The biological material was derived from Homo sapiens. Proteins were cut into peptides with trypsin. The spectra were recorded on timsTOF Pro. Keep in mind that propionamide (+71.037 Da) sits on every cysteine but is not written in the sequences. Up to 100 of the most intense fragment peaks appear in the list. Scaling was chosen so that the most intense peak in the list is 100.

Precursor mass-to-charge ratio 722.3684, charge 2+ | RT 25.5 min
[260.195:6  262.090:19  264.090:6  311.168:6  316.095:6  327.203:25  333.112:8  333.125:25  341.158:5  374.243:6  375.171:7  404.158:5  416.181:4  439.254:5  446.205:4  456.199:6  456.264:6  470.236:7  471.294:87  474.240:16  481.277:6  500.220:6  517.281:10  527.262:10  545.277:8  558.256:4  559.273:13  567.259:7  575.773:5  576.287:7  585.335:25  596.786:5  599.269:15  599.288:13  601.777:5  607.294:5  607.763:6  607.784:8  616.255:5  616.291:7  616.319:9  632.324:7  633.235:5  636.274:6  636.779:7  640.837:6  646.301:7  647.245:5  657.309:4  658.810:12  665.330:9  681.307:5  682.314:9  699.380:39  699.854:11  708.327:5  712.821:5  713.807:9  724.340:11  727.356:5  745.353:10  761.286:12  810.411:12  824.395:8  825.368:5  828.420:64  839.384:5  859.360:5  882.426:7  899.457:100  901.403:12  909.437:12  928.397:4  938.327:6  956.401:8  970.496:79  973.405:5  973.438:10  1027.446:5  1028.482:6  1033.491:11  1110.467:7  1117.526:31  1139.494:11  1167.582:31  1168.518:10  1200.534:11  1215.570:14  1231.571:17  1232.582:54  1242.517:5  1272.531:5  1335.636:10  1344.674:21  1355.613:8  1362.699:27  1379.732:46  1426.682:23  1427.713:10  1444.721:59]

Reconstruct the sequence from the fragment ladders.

Taking the precursor at m/z 722.3684 with its charge of 2+, we get a neutral mass of 1442.722 Da.

The y series is read from the C-terminus and starts from water plus a proton (19.018):
y2 260.195: +241.177 = tentatively K + L/I, order unknown
y3 374.243: +114.048 = N
y4 471.294: +97.051 = P
y5 585.335: +114.041 = N
y6 699.380: +114.045 = N
y7 828.420: +129.040 = E
y8 899.457: +71.037 = A
y9 970.496: +71.039 = A
y10 1117.526: +147.030 = M(+15.99)
y11 1231.571: +114.045 = N
y12 1344.674: +113.103 = L/I
Delta mass, final y ion to intact peptide (MH+): 99.06 = V

b fragments, read from the N-terminus, starting with one proton (1.007):
b 327.203: +326.196 = a gap that this step does not resolve
b 474.240: +147.037 = M(+15.99)
b 545.277: +71.037 = A
b 616.319: +71.042 = A
b 745.353: +129.034 = E
b 973.438: +228.085 = tentatively M + P, or N + N, order unknown

Partial sequence: VLNM[+15.9949]AAENNPN<gap 241.177>. Leu and Ile weigh the same, so both are written L.

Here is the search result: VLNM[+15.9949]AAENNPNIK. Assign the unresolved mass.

The gap of 241.177 is IK, calculated 241.179.
Whole peptide: calculated 1442.719 Da, measured 1442.722.

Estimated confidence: 99%
Peak labels: y2 at 260.195; b3 at 327.203; internal NM[+15.9949]A at 333.125; y3 at 374.243; internal LNM[+15.9949] at 375.171; internal NM[+15.9949]AA at 404.158; internal LNM[+15.9949]A at 446.205; y4 at 471.294; b4 at 474.240; b5-CH4SO at 481.277; a5 at 517.281; b5-H2O at 527.262; b5 at 545.277; y10++ at 559.273; y5 at 585.335; b6-NH3 at 599.288; y11-H2O++ at 607.294; y11-NH3++ at 607.784; y11++ at 616.291; b6 at 616.319; y6 at 699.380; b7-H2O at 727.356; b7 at 745.353; y7-H2O at 810.411; y7 at 828.420; y8-NH3 at 882.426; y8 at 899.457; b9-NH3 at 956.401; y9 at 970.496; b9 at 973.438; y10 at 1117.526; y11-CH4SO at 1167.582; y11 at 1231.571; y12 at 1344.674